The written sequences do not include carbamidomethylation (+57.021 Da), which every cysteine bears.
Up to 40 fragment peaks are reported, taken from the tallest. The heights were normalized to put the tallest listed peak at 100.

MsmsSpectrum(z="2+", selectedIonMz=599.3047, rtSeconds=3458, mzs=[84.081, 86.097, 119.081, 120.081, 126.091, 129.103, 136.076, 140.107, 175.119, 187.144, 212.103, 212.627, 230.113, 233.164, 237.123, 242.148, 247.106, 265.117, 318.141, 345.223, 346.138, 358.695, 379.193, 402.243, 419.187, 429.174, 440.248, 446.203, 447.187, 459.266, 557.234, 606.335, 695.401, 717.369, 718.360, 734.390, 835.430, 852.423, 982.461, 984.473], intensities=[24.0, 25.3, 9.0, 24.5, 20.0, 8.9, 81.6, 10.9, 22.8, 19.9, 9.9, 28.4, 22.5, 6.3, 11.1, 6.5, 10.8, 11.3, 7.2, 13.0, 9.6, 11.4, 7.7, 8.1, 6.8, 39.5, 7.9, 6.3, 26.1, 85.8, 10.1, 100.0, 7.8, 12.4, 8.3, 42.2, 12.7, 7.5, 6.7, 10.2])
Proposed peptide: QAYTQFGGK[Acetyl]R [0.99]
Theoretical neutral mass: 1196.5938 Da | Error: +0.9 ppm | Explained intensity: 66% | Protein match: Proteasome subunit alpha type-4 (Psma4, Q9R1P0) | Protein's organism: Mus musculus | Measured neutral mass: 1196.595 Da | Order taken from the database: Q1-Y3
Fragment annotation: 175.119: y1 | 345.223: y2 | 402.243: y3 | 459.266: y4 | 606.335: y5 | 734.390: y6 | 835.430: y7 | 717.369: y6-NH3 | 346.138: b3-NH3 | 446.203: b4-H2O | 447.187: b4-NH3 | 212.103: internal-TQ-H2O | 230.113: internal-TQ | 237.123: internal-YT-CO | 247.106: internal-YT-H2O | 265.117: internal-YT | 120.081: imm(F) | 126.091: imm(K(ac)-NH3) | 136.076: imm(Y)

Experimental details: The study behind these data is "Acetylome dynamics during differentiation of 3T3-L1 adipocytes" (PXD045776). The sample derives from Mus musculus. Sample conditions: strain: 3T3-L1; material: differentiating adipocyte cells; extract: acetyl-lysine peptide immunoaffinity enrichment. Peptides were produced with trypsin as the protease. Which instrument? Q Exactive HF.